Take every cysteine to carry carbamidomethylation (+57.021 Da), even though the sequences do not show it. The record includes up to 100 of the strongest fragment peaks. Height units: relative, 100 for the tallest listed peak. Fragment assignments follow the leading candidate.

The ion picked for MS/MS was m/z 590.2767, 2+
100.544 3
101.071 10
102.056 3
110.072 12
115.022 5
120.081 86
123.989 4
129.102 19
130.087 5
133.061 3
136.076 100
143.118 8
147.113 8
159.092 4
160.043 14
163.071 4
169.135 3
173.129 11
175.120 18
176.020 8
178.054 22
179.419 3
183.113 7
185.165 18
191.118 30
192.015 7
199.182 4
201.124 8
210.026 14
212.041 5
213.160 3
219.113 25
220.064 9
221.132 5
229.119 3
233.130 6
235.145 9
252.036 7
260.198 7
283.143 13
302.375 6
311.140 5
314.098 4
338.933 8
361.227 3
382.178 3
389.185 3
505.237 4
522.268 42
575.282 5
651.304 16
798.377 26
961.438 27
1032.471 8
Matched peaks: 175.120 y1, 522.268 y4, 651.304 y5, 798.377 y6, 961.438 y7, 1032.471 y8, 219.113 b2, 382.178 b3, 505.237 y4-NH3, 191.118 a2, 283.143 internal-YF-CO, 311.140 internal-YF, 102.056 imm E, 120.081 imm F, 136.076 imm Y
Match: FAYFEPYSR
Confidence: near certain, 99%
Molecular formula: C58H74N12O15
Theoretical neutral mass: 1178.5397 Da
Precursor error: -0.7 ppm
Cleavages seen: 6 of 8

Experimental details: Enzyme: trypsin. The measurements were made on Orbitrap Fusion. These are deconvoluted peaks, so an ion of higher charge, the precursor included, can appear at its 1+ m/z.